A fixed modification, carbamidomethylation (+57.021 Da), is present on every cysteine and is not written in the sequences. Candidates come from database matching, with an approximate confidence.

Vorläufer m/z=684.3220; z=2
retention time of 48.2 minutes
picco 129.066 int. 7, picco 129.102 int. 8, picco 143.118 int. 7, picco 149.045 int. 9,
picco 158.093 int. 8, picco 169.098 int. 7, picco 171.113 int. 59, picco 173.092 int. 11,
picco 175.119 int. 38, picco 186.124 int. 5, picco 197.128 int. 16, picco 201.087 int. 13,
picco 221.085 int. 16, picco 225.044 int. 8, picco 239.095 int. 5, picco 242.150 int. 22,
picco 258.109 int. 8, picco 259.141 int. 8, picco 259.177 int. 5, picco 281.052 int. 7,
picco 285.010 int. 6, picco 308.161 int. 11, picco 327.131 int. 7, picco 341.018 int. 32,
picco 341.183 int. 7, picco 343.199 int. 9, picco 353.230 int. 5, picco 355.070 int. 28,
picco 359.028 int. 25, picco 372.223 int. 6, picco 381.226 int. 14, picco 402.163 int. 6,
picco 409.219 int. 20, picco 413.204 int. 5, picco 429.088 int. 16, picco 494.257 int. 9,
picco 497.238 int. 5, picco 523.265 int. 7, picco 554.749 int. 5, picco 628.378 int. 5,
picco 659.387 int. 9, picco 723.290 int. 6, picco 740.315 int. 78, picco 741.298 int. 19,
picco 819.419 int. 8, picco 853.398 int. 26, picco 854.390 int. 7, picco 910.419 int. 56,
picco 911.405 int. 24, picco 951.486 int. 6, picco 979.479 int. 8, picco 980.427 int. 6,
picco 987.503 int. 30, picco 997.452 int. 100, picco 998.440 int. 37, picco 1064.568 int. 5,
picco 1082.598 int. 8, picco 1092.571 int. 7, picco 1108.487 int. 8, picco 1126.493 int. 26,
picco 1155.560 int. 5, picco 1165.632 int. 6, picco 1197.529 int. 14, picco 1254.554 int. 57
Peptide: IGAQ(deam)SGLGCNSFR (prob. 0.99)
Monoisotopic mass: 1366.6299 Da
Mass error: -0.4 ppm
Explained intensity: 56%
Source protein: Natriuretic peptides A (NPPA, P01160)
Organism: Homo sapiens
Peaks accounted for:
picco 129.066 int. 7 = internal GA, picco 129.102 int. 8 = ?, picco 143.118 int. 7 = a2, picco 149.045 int. 9 = ?,
picco 158.093 int. 8 = y1-NH3, picco 169.098 int. 7 = ?, picco 171.113 int. 59 = b2, picco 173.092 int. 11 = internal AQ(deam)-CO,
picco 175.119 int. 38 = y1, picco 186.124 int. 5 = ?, picco 197.128 int. 16 = ?, picco 201.087 int. 13 = internal AQ(deam),
picco 221.085 int. 16 = ?, picco 225.044 int. 8 = ?, picco 239.095 int. 5 = ?, picco 242.150 int. 22 = b3,
picco 258.109 int. 8 = internal GAQ(deam), picco 259.141 int. 8 = ?, picco 259.177 int. 5 = ?, picco 281.052 int. 7 = ?,
picco 285.010 int. 6 = ?, picco 308.161 int. 11 = ?, picco 327.131 int. 7 = ?, picco 341.018 int. 32 = ?,
picco 341.183 int. 7 = ?, picco 343.199 int. 9 = ?, picco 353.230 int. 5 = ?, picco 355.070 int. 28 = ?,
picco 359.028 int. 25 = ?, picco 372.223 int. 6 = ?, picco 381.226 int. 14 = ?, picco 402.163 int. 6 = ?,
picco 409.219 int. 20 = y3, picco 413.204 int. 5 = ?, picco 429.088 int. 16 = ?, picco 494.257 int. 9 = ?,
picco 497.238 int. 5 = b6-H2O, picco 523.265 int. 7 = y4, picco 554.749 int. 5 = y10-H2O 2+, picco 628.378 int. 5 = ?,
picco 659.387 int. 9 = ?, picco 723.290 int. 6 = y6-NH3, picco 740.315 int. 78 = y6, picco 741.298 int. 19 = ?,
picco 819.419 int. 8 = ?, picco 853.398 int. 26 = y7, picco 854.390 int. 7 = ?, picco 910.419 int. 56 = y8,
picco 911.405 int. 24 = ?, picco 951.486 int. 6 = ?, picco 979.479 int. 8 = ?, picco 980.427 int. 6 = y9-NH3,
picco 987.503 int. 30 = ?, picco 997.452 int. 100 = y9, picco 998.440 int. 37 = ?, picco 1064.568 int. 5 = ?,
picco 1082.598 int. 8 = ?, picco 1092.571 int. 7 = ?, picco 1108.487 int. 8 = y10-H2O, picco 1126.493 int. 26 = y10,
picco 1155.560 int. 5 = ?, picco 1165.632 int. 6 = ?, picco 1197.529 int. 14 = y11, picco 1254.554 int. 57 = y12

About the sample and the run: The specimen is from Homo sapiens. Sample conditions: clinical group: histologically normal; time: fetal; material: heart; extract: basic reversed-phase peptide fractionation; method: basic reversed-phase fractionation, LTQ Orbitrap Elite; fraction: 17. The protease here was trypsin. Which fragmentation method? HCD.